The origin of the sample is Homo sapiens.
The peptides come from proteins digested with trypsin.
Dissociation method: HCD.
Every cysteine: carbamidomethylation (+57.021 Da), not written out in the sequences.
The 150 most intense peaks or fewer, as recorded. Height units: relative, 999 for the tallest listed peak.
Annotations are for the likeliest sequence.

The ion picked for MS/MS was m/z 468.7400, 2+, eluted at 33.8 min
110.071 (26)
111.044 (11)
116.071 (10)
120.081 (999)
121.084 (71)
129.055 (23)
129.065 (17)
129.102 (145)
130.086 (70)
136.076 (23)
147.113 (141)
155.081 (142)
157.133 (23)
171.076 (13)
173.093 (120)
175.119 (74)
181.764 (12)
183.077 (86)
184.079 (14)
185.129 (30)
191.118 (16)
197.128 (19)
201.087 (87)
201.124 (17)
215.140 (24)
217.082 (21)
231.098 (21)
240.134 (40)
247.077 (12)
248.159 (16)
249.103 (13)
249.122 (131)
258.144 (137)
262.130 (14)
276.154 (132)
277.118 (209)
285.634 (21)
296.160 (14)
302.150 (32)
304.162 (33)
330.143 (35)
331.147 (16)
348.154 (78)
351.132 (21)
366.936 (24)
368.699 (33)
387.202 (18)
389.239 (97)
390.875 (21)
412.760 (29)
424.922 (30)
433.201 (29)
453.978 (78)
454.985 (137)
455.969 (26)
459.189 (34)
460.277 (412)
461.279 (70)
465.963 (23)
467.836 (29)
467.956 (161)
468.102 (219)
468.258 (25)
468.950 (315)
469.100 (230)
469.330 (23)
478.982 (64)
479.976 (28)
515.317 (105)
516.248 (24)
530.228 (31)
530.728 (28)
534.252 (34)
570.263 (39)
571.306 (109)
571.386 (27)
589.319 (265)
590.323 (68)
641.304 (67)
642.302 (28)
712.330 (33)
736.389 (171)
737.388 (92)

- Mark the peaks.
  147.113: y1 +K
276.154: y2 +E
389.239: y3 +L
460.277: y4 +A
589.319: y5 +Q[Deamidated]
736.389: y6 +F
368.699: y6^2
201.087: b2 +EA
348.154: b3 +F
129.102: y1-18
130.086: y1-17
258.144: y2-18
571.306: y5-18
183.077: b2-18
330.143: b3-18
459.189: b4-18
530.228: b5-18
173.093: a2
157.133: int. AL-28
185.129: int. AL
249.122: int. FQ[Deamidated]-28
277.118: int. FQ[Deamidated]
120.081: imm F
121.084: imm F M+1
184.079: b2-18 M+1
331.147: b3-18 M+1
461.279: y4 M+1
590.323: y5 M+1
737.388: y6 M+1

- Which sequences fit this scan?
  EAFQ[Deamidated]ALEK 0.99